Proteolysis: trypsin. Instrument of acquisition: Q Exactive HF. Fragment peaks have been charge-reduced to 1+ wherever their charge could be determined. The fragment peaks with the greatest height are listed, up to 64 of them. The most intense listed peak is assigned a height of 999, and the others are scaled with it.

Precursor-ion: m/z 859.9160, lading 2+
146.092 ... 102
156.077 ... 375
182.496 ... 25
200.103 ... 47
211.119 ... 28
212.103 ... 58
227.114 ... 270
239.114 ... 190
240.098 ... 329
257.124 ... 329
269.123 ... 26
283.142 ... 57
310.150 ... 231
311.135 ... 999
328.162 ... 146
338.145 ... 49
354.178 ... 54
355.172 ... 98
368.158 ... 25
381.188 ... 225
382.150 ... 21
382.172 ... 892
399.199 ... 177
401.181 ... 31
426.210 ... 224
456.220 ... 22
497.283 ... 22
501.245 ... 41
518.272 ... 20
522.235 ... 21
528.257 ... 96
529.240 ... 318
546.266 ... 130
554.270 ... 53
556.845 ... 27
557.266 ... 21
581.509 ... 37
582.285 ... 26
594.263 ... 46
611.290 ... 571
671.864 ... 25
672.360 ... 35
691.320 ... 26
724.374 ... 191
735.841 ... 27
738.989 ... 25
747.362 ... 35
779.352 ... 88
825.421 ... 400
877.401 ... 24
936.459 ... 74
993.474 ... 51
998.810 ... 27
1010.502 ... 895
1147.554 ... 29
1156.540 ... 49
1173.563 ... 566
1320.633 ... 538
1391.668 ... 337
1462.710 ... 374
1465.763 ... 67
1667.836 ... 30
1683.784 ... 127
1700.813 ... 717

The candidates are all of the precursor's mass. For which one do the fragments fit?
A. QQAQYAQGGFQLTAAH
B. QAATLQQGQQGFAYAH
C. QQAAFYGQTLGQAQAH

Option C. Matches among the b and y ions: 9 for A, 3 for B and 17 for C.

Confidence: near certain
Peak assignments: {"y1": 156.077, "y2": 227.114, "y3": 355.172, "y4": 426.210, "y5": 554.270, "y6": 611.290, "y7": 724.374, "y8": 825.421, "y10": 1010.502, "y11": 1173.563, "y12": 1320.633, "y13": 1391.668, "y14": 1462.710, "b2": 257.124, "b3": 328.162, "b4": 399.199, "b5": 546.266, "y3-17": 338.145, "y6-17": 594.263, "y9-17": 936.459, "y10-17": 993.474, "y11-17": 1156.540, "b2-18": 239.114, "b2-17": 240.098, "b3-18": 310.150, "b3-17": 311.135, "b4-18": 381.188, "b4-17": 382.172, "b5-18": 528.257, "b5-17": 529.240, "b6-18": 691.320, "b11-18": 1147.554, "a5": 518.272, "internal QA": 200.103, "internal FYG": 368.158}